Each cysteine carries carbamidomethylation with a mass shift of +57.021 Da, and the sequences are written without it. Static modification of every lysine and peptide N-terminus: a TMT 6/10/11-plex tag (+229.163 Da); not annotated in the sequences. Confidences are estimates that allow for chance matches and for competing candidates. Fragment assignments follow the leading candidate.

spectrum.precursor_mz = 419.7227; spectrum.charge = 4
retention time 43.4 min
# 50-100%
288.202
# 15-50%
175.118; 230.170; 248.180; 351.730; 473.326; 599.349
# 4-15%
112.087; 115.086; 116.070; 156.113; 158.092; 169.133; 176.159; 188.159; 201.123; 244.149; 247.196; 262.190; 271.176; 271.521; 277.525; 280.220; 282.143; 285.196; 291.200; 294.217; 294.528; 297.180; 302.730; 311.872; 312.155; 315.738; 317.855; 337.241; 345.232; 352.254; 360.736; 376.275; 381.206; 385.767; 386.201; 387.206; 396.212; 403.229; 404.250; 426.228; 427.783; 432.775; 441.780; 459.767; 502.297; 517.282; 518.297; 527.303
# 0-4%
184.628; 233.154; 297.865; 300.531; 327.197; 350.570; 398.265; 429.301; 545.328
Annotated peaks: 175.118 [y1], 288.202 [y2], 403.229 [y3], 502.297 [y4], 599.349 [y5], 294.217 [b1^2], 158.092 [y1-NH3], 271.176 [y2-NH3], 386.201 [y3-NH3], 312.155 [internal-PVD], 112.087 [imm(R-NH3)], 230.170 [tag ion]
Candidate: KS[Phospho]RS[Phospho]PVDLR (0.99)
Formula: C60[13C]8H122N18[15N]2O24P2 | Mass error: -0.5 ppm | Share of listed intensity explained: 41% | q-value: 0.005 | Protein match: Serine/threonine-protein kinase PRP4 homolog (PRP4K, Q13523) | Location: 291-299 | Order not shown by the fragments: S2-S4

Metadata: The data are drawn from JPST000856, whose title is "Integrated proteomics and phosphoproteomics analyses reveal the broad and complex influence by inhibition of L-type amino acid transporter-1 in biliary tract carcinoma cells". Sample source (organism): Homo sapiens. Sample conditions: strain: KKU-100; material: biliary tract cancer cells; extract: IMAC phosphopeptide enrichment. Proteolytic enzyme: trypsin. What were the spectra measured on? Q Exactive.